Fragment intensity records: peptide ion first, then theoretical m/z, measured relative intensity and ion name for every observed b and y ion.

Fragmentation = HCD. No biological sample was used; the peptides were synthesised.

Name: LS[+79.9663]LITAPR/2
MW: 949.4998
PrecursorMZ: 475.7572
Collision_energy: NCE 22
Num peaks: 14
175.119 2 y1
272.172 10 y2
279.174 4 y5²⁺
281.090 16 b2
335.716 4 y6²⁺
343.209 20 y3
394.174 7 b3
419.215 3 y7²⁺
444.257 100 y4
507.258 7 b4
557.341 46 y5
608.305 2 b5
670.425 25 y6
837.423 11 y7

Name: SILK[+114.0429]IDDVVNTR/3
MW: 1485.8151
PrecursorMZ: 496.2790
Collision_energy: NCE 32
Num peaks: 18
175.119 10 y1
201.123 39 b2
245.143 3 y4²⁺
276.167 6 y2
314.207 5 b3
390.210 63 y3
489.278 94 y4
556.345 6 b4
587.315 24 y9²⁺
588.346 29 y5
643.857 26 y10²⁺
669.429 3 b5
703.373 36 y6
818.400 73 y7
899.483 10 b7
931.484 100 y8
998.552 4 b8
1173.622 3 y9

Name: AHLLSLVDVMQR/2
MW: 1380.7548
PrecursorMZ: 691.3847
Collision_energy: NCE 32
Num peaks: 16
175.119 12 y1
209.103 100 b2
303.178 1 y2
322.187 83 b3
434.218 4 y3
435.271 8 b4
522.303 5 b5
533.286 26 y4
635.388 2 b6
648.313 11 y5
655.866 4 y11²⁺
747.382 16 y6
860.466 14 y7
947.498 51 y8
1060.582 61 y9
1173.666 53 y10

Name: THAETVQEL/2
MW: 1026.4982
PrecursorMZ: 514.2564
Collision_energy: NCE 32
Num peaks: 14
132.102 77 y1
239.114 55 b2
261.145 11 y2
270.624 1 b5²⁺
310.151 36 b3
320.158 4 b6²⁺
384.188 3 b7²⁺
389.203 4 y3
439.194 45 b4
448.709 3 b8²⁺
540.241 100 b5
639.310 99 b6
767.368 59 b7
896.411 24 b8

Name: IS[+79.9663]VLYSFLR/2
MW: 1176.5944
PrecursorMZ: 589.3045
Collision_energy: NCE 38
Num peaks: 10
175.119 30 y1
281.090 7 b2
288.203 7 y2
380.158 8 b3
435.271 9 y3
522.303 48 y4
685.367 100 y5
798.451 70 y6
897.519 26 y7
1064.518 2 y8

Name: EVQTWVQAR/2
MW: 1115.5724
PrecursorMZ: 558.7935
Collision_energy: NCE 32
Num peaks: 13
175.119 14 y1
229.118 10 b2
246.156 21 y2
330.185 3 y5²⁺
357.177 13 b3
374.215 57 y3
444.738 2 y7²⁺
458.225 4 b4
473.283 88 y4
659.362 80 y5
760.410 100 y6
871.431 15 b7
888.469 55 y7

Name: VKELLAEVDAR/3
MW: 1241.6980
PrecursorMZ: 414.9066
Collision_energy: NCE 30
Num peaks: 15
175.119 13 y1
228.171 6 b2
230.629 5 y4²⁺
246.156 100 y2
357.213 6 b3
361.183 66 y3
460.251 50 y4
470.297 11 b4
583.381 11 b5
589.294 46 y5
654.419 10 b6
660.331 30 y6
773.415 2 y7
783.461 8 b7
886.499 2 y8

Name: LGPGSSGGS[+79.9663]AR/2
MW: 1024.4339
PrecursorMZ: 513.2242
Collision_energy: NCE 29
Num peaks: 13
171.113 8 b2
175.119 4 y1
246.156 12 y2
325.187 3 b4
412.219 3 b5
413.154 2 y3
428.171 100 y9²⁺
456.682 37 y10²⁺
527.197 11 y5
614.229 18 y6
701.261 13 y7
758.283 24 y8
855.336 5 y9

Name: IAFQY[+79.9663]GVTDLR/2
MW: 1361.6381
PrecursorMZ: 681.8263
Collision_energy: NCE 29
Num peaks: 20
175.119 9 y1
185.128 22 b2
288.203 65 y2
332.197 8 b3
403.230 11 y3
460.255 5 b4
504.278 24 y4
516.232 27 y8²⁺
589.766 100 y9²⁺
603.346 6 y5
625.284 11 y10²⁺
660.367 49 y6
703.285 5 b5
760.307 1 b6
859.375 3 b7
903.397 74 y7
1031.456 12 y8
1075.450 3 b9
1178.524 26 y9
1249.561 15 y10

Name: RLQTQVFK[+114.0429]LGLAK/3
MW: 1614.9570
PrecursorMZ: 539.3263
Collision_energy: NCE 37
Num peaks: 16
147.113 44 y1
199.629 4 b3²⁺
218.150 30 y2
270.192 20 b2
331.234 13 y3
388.255 59 y4
398.251 50 b3
445.777 7 y7²⁺
499.299 38 b4
501.340 66 y5
627.357 100 b5
726.426 37 b6
743.477 41 y6
873.494 38 b7
890.546 86 y7
989.614 13 y8

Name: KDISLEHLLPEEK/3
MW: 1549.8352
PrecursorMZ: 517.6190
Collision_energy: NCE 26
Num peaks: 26
147.113 16 y1
244.129 5 b2
276.155 45 y2
357.213 5 b3
412.219 45 b7²⁺
433.243 25 y7²⁺
468.761 33 b8²⁺
497.764 5 y8²⁺
502.251 60 y4
525.303 29 b9²⁺
554.306 5 y9²⁺
557.329 5 b5
597.822 20 y10²⁺
615.335 42 y5
638.351 40 b11²⁺
654.364 31 y11²⁺
686.372 16 b6
702.872 18 b12²⁺
711.877 100 y12²⁺
728.419 31 y6
823.431 15 b7
865.478 7 y7
936.515 5 b8
994.520 2 y8
1049.599 18 b9
1194.636 2 y10